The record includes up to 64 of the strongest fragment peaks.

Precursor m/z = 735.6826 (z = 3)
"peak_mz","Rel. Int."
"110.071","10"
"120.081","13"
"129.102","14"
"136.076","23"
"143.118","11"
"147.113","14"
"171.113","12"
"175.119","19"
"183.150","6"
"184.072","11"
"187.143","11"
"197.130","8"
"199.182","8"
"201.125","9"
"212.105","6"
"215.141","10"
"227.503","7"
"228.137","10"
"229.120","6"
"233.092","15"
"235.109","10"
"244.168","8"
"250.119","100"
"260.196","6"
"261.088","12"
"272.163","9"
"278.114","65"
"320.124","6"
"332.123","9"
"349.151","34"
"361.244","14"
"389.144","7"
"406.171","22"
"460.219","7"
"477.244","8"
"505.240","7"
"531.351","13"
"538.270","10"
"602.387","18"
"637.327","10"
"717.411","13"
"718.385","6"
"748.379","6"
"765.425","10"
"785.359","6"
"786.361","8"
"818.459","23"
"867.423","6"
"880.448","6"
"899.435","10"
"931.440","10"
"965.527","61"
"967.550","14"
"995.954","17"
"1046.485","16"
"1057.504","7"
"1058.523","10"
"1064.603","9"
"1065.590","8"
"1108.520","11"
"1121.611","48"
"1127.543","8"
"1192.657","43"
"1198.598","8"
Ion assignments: 136.076 immonium Y, 175.119 y1, 187.143 a2, 197.130 b2-H2O, 215.141 b2, 538.270 y4, 637.327 y5, 765.425 y6, 880.448 y7, 931.440 y15++, 995.954 y16++, 1046.485 y17++
ID: LTEEETVC(cam)LDLDKVEAYR and a sodium ion in place of a proton (+21.982 Da), position not fixed by the fragments (40%); alternatively another sequence or form (60%)
Measured neutral mass: 2204.026 Da

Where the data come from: Sample organism: Bos taurus. Conditions of this sample: strain: Holstein; material: rumen epithelium. The protein sample was treated with trypsin for digestion. For these measurements the instrument was Q Exactive HF and fragmentation was done by HCD.